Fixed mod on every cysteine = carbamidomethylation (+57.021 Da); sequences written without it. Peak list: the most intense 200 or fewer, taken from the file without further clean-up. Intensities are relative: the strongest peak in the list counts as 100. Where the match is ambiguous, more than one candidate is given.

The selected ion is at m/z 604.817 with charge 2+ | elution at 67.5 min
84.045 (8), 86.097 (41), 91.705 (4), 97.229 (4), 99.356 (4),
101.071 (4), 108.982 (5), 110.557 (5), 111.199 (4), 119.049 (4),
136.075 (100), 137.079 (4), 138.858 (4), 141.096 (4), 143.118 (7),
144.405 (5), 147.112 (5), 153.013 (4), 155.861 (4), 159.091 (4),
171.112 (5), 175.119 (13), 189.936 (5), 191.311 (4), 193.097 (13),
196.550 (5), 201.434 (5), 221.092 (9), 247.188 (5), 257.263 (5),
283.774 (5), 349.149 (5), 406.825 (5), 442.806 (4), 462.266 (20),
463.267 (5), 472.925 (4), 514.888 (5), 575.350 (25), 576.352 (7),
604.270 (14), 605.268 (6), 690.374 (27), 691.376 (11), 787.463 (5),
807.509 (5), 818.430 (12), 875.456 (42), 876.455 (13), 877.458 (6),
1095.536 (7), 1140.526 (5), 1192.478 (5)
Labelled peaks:
* 175.12 = y1
* 462.27 = y4
* 575.35 = y5
* 690.37 = y6
* 818.43 = y7
* 875.46 = y8
* 1095.54 = y10
* 171.11 = b2
* 143.12 = a2
* 193.10 = internal-GY-CO
* 221.09 = internal-GY
* 349.15 = internal-YGQ
* 84.05 = immonium Q-NH3
* 86.10 = immonium L/I
* 101.07 = immonium Q
* 136.08 = immonium Y
* 137.08 = immonium Y M+1
* 463.27 = y4 M+1
* 576.35 = y5 M+1
* 691.38 = y6 M+1
* 876.46 = y8 M+1
* 877.46 = y8 M+2
Proposed sequence: LGYGQDLSLSR - 0.99
Modified residues: none | Backbone bonds with an ion: 8 of 10 | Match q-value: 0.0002 | Residues the ladder does not order: S8-S10

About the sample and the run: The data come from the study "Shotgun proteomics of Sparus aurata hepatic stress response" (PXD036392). Source species: Sparus aurata. Liver proteins extracted in urea/thiourea/CHAPS, cleaned up, SP3 digestion with Trypsin/LysC; 500 ng peptides on nanoLC (50 cm C18 EASY-Spray) coupled to Q Exactive, positive-mode DDA top-10 HCD, label-free. The sample: material: liver; trial: hypoxia; time: 48 h. Protein cleavage by trypsin. Which instrument? Q Exactive.